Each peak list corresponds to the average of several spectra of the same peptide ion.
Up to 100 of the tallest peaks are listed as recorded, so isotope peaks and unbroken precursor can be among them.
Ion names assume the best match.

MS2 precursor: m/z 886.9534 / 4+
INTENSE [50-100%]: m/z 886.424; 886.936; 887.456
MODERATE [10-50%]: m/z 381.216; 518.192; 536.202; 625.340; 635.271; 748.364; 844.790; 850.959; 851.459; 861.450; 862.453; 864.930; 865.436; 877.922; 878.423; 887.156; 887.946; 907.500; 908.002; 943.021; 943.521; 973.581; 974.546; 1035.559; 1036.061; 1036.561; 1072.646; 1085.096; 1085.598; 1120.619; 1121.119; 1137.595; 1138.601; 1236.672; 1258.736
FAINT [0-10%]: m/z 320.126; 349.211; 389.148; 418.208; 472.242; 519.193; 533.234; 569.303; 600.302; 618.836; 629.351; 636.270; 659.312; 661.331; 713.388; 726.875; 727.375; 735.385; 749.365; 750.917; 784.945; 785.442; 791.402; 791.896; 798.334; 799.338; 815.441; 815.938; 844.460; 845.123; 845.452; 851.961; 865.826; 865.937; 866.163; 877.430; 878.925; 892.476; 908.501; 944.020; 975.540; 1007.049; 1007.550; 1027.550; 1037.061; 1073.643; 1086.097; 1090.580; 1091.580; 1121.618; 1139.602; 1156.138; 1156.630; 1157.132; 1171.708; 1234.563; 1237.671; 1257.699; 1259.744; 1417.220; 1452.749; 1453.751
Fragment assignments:
| m/z | ion |
|---|---|
| 349.211 | y3 |
| 1257.699 | y10 |
| 629.351 | y10++ |
| 750.917 | y13++ |
| 815.441 | y14++ |
| 850.959 | y15++ |
| 907.500 | y16++ |
| 943.021 | y17++ |
| 1007.049 | y18++ |
| 1035.559 | y19++ |
| 1085.096 | y20++ |
| 1120.619 | y21++ |
| 1156.138 | y22++ |
| 472.242 | b5 |
| 600.302 | b6 |
| 713.388 | b7 |
| 1234.563 | b11 |
| 815.938 | y14++ iso1 |
| 851.459 | y15++ iso1 |
| 851.961 | y15++ iso2 |
| 908.002 | y16++ iso1 |
| 908.501 | y16++ iso2 |
| 943.521 | y17++ iso1 |
| 944.020 | y17++ iso2 |
| 1007.550 | y18++ iso1 |
| 1036.061 | y19++ iso1 |
| 1036.561 | y19++ iso2 |
| 1037.061 | y19++ iso3 |
| 1085.598 | y20++ iso1 |
| 1086.097 | y20++ iso2 |
| 1121.119 | y21++ iso1 |
| 1121.618 | y21++ iso2 |
| 1156.630 | y22++ iso1 |
| 1157.132 | y22++ iso2 |
Proposed peptide: AIDTAQIYDNEAAVGQAIAESGVPRHELYITTK
Certainty: 0.99
Other possibilities: nothing close
Calculated monoisotopic mass: 3543.7845 Da
Matched intensity: 30%
Backbone bonds with an ion: 15 of 32
Protein match: Methylglyoxal reductase DkgB (dkgB, P30863)
Residues: 32-64

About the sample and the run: Biological source: Escherichia coli. Fragmented by HCD.